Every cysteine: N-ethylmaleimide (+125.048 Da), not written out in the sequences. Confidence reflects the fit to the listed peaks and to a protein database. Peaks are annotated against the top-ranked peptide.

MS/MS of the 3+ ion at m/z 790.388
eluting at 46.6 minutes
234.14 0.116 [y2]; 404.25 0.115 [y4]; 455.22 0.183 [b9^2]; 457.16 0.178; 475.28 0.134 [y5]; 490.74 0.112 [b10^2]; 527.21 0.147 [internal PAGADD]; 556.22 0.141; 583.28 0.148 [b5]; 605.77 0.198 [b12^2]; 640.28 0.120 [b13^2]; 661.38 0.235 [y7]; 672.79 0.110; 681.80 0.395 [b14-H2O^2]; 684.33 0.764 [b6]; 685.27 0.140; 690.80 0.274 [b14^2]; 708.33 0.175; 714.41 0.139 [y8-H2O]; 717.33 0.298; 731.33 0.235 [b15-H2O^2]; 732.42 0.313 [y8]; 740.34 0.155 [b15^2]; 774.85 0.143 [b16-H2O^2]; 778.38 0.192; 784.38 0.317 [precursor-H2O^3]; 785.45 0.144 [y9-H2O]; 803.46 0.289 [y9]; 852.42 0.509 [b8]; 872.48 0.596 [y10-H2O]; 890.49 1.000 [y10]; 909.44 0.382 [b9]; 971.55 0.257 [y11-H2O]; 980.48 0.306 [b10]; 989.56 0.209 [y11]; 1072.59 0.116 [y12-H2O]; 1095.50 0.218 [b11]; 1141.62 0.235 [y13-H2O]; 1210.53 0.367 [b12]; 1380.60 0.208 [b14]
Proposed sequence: RPAEETPAGADDS[-18.0106]TVSAASVAGLSK [50%]; or RPAEETPAGADDST[-18.0106]VSAASVAGLSK [40%]
Protein match: FK506-binding protein (FGENESH: predicted gene_3.656, A0A0K3C9D8)
Location: 215-239
Taxon: Rhodotorula toruloides
Neutral mass: 2368.142 Da

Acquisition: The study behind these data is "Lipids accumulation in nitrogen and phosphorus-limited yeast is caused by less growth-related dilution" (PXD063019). Organisms in this study: Yarrowia lipolytica and Rhodotorula toruloides. The sample: strain: IFO0880; material: cells; method: label-free data-dependent acquisition, Orbitrap Fusion Lumos. The protease used was trypsin. Fragmentation was done with HCD.